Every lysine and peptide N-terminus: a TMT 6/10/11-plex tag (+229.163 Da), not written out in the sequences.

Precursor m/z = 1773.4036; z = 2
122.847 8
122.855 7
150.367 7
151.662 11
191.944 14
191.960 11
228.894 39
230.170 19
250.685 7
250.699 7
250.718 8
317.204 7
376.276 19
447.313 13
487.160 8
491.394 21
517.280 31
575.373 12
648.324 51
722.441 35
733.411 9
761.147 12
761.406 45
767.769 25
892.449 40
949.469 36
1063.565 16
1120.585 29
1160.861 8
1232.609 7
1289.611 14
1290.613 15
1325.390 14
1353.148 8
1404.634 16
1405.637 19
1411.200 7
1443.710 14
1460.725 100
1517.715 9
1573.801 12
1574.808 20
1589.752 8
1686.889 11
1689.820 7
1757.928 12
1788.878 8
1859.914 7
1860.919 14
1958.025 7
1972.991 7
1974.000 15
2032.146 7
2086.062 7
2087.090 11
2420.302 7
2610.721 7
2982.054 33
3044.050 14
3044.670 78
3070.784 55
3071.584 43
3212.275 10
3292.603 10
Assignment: SAEMIMGPQDDIATVALLPNEGPEDFQAK (confident, 99%)
Modifications: only the fixed ones; Elemental formula: C149[13C]8H251N35[15N]2O51S2; Calculated mass: 3544.7835 Da; Explained intensity: 57%; Bonds covered: 21 of 28; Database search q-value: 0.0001; Measured neutral mass: 3544.793 Da; Residues the ladder does not order: A2-E3, P8-D10, P19-E21, P23-D25
Fragment ions: whole tag 230.170, b(1) 317.204, y(1) 376.276, y(2) 447.313, b(3) 517.280, y(3) 575.373, b(4) 648.324, y(4) 722.441, a(5) 733.411, b(5) 761.406, b(6) 892.449, b(7) 949.469, y(7) 1063.565, y(8) 1120.585, y(9)-NH3 1232.609, b(10) 1289.611, b(10)+i 1290.613, b(11) 1404.634, b(11)+i 1405.637, y(11)-NH3 1443.710, y(11) 1460.725, b(12) 1517.715, y(12) 1573.801, y(12)+i 1574.808, y(13) 1686.889, b(14) 1689.820, y(14) 1757.928, b(15) 1788.878, b(16) 1859.914, b(16)+i 1860.919, y(16) 1958.025, b(17) 1972.991, b(17)+i 1974.000, b(18) 2086.062

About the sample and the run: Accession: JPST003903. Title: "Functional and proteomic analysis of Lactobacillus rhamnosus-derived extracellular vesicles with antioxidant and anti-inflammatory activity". The sample comes from Lacticaseibacillus rhamnosus. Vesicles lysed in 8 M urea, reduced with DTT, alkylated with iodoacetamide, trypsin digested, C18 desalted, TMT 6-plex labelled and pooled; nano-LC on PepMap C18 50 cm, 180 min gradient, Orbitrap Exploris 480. Protease: trypsin. Fragmentation: HCD.